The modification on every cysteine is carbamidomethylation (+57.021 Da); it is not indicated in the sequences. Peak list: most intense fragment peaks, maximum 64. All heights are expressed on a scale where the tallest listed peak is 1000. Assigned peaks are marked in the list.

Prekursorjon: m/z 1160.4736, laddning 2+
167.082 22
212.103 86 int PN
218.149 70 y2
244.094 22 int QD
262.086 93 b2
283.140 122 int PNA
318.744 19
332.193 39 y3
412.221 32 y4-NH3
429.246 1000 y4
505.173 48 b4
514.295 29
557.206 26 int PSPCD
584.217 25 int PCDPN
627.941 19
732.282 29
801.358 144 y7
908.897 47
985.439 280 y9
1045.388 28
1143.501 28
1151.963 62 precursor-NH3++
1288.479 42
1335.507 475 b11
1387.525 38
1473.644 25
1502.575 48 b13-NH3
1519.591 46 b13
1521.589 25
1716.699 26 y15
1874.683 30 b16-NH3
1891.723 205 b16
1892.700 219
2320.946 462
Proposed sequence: TCQDVNECGRDPSPCDPNAK
Reliability: strong, 90%
Calculated monoisotopic mass: 2318.9314 Da
Precursor mass error: +0.5 ppm
Protein: EGF-like domain-containing protein (NEMVEDRAFT_v1g67572, A7RGE3)
Residues: 63-82
Taxon: Nematostella vectensis
Precursor neutral mass: 2318.933 Da
Order not shown by the fragments: T1-C2, Q3-D4, N6-D11, P12-S13, P14-D16, A19-K20

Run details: The sample was taken from Nematostella vectensis. Eggs dejellied with cysteine; lysis in 8 M urea/ammonium bicarbonate, DTT/iodoacetamide, trypsin digestion, C18 StageTip desalting; nanoUHPLC 180-min gradient on 50 cm PepMap C18, Q Exactive Plus, data-dependent top-15 HCD. enzyme=trypsin. Processing: isotope clusters collapsed and converted to charge 1; other peaks left as measured.